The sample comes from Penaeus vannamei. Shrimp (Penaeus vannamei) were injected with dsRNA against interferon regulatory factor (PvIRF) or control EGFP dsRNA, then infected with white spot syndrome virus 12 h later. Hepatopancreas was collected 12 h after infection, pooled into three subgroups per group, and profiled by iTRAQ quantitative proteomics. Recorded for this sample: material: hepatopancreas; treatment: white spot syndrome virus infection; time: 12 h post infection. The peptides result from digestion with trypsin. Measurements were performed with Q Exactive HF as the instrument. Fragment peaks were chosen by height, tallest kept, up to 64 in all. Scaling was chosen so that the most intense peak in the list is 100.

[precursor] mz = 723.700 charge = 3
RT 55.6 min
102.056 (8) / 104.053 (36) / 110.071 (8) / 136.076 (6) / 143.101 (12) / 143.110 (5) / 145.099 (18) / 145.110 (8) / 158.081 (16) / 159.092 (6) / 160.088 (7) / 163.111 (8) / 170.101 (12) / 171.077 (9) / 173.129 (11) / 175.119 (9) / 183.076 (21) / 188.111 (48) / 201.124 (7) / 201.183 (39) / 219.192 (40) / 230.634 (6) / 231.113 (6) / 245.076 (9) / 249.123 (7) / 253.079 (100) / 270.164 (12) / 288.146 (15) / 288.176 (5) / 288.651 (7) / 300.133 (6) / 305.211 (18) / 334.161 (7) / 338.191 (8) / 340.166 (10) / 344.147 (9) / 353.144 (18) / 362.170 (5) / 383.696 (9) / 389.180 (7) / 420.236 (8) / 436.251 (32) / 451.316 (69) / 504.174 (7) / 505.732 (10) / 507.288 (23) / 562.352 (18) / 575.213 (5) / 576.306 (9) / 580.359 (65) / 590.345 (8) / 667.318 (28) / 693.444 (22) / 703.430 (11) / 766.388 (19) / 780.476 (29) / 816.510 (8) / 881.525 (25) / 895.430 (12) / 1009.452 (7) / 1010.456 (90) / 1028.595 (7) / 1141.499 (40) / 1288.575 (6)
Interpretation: (+304.21)-MAC(+57.02)VEDMFTSLEK(+304.21)
Chance of being right: 99%
Could also be: none close
Elemental formula: C79[13C]14H153N21[15N]2O29S3
Bond coverage: 12 of 12
Protein: Putative 27 kDa hemolymph protein-like (C7M84_002820, A0A3R7SWE2)
Organism: Penaeus vannamei
Annotation: 102.056 is immonium E, 104.053 is immonium M, 173.129 is internal-SL-CO, 201.124 is internal-SL, 231.113 is internal-FT-H2O, 245.076 is internal-ED, 249.123 is internal-FT, 305.211 is tag ion, 344.147 is internal-VED, 436.251 is b1, 451.316 is y1, 504.174 is internal-C(+57.02)VED, 507.288 is b2, 562.352 is y2-H2O, 580.359 is y2, 667.318 is b3, 693.444 is y3, 766.388 is b4, 780.476 is y4, 881.525 is y5, 895.430 is b5, 1010.456 is b6, 1028.595 is y6, 1141.499 is b7, 1288.575 is b8